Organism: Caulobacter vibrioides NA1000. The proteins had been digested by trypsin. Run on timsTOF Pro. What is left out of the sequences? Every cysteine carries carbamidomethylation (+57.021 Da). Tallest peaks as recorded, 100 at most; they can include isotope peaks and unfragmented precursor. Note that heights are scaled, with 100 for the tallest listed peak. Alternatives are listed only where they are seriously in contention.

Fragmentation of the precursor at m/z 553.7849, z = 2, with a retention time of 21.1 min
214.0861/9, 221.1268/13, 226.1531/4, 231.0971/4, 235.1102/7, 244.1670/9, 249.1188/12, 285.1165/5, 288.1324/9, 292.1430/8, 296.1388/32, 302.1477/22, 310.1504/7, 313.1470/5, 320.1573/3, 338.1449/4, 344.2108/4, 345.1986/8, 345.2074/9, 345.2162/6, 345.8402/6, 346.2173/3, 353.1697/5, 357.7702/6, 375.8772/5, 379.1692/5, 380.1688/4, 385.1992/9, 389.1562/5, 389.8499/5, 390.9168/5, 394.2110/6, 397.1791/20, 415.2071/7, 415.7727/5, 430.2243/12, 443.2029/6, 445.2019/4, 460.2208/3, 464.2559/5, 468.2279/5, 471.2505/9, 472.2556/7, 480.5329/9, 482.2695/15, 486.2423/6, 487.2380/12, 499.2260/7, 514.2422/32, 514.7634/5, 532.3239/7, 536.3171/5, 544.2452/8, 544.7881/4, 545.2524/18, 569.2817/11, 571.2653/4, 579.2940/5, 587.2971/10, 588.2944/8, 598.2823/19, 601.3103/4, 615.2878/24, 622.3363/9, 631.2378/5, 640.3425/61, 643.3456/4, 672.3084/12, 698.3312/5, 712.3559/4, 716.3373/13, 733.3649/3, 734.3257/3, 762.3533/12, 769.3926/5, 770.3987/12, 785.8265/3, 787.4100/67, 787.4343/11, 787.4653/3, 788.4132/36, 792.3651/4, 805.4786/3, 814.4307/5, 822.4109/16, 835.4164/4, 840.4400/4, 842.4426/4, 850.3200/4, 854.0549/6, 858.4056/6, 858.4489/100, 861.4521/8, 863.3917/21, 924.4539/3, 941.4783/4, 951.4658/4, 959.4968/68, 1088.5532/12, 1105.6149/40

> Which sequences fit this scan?
1. FTAFSAHTPK (99%)

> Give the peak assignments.
221.1268 a2, 226.1531 y2-H2O, 235.1102 FS internal, 244.1670 y2, 249.1188 b2, 292.1430 AHT-H2O internal, 302.1477 b3-H2O, 310.1504 AHT internal, 320.1573 b3, 345.2162 y3, 385.1992 y7-H2O++, 394.2110 y7++, 443.2029 FSAH internal, 464.2559 y4-H2O, 471.2505 y9-H2O++, 482.2695 y4, 544.7881 precursor-H2O++, 622.3363 y6-H2O, 640.3425 y6, 762.3533 b7, 769.3926 y7-H2O, 770.3987 y7-NH3, 787.4100 y7, 788.4132 y7 M+1, 835.4164 a8, 840.4400 y8-H2O, 858.4489 y8, 863.3917 b8, 941.4783 y9-H2O, 959.4968 y9

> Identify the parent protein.
Phospholipase D (CCNA_00556, A0A0H3C739), residues 340 to 349.